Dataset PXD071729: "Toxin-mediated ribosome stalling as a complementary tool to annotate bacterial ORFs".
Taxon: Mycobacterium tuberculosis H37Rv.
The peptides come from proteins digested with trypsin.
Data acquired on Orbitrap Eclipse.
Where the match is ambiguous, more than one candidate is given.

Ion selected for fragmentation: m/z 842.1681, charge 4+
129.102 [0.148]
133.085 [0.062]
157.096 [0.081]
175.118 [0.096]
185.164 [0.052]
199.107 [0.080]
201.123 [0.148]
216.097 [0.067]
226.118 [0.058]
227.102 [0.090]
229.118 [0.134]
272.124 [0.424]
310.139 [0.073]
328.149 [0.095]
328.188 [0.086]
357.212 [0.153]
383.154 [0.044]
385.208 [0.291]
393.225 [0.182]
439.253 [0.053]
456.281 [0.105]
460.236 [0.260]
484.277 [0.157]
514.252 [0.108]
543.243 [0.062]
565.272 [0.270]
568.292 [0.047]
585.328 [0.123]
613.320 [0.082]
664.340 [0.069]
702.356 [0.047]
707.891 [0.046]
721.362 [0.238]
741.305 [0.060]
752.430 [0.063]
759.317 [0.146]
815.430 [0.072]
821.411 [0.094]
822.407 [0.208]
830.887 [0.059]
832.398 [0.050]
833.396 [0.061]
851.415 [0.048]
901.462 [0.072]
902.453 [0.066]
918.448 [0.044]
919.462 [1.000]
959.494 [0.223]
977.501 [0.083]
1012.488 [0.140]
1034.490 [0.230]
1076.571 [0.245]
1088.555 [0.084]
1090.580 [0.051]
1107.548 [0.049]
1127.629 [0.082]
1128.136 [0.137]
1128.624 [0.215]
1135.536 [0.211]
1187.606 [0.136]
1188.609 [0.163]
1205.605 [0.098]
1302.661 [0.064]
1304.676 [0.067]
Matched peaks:
175.118 → y1 +R
393.225 → y3 +AF
565.272 → y5 +GD
664.340 → y6 +V
721.362 → y7 +G
822.407 → y8 +T
919.462 → y9 +P
460.236 → y9^2
1034.490 → y10 +D
1135.536 → y11 +T
918.448 → y27^3
157.096 → b2 +GV
272.124 → b3 +D
385.208 → b4 +L
484.277 → b5 +V
613.320 → b6 +E
1107.548 → b22-NH3^2
129.102 → a2
357.212 → a4
456.281 → a5
199.107 → int. PT
201.123 → int. DL-CO
216.097 → int. SQ
227.102 → int. EP
229.118 → int. DL
310.139 → int. PET-H2O
328.149 → int. PET
328.188 → int. VDL
439.253 → int. LVEP
543.243 → int. PETSQ
Proposed peptide: GVDLVEPDGTTIHVGVVPETSQTDPTGVGDAFR
Reliability: very likely, 90%
PTMs: none; Formula: C145H229N39O53; Theoretical neutral mass: 3364.6423 Da; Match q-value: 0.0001; Protein: Adenosine kinase (adoK, P9WID5); Residues: 228-260; Observed mass: 3364.643 Da; Order taken from the database: G1-V2, P7-Q22, G29-D30, A31-F32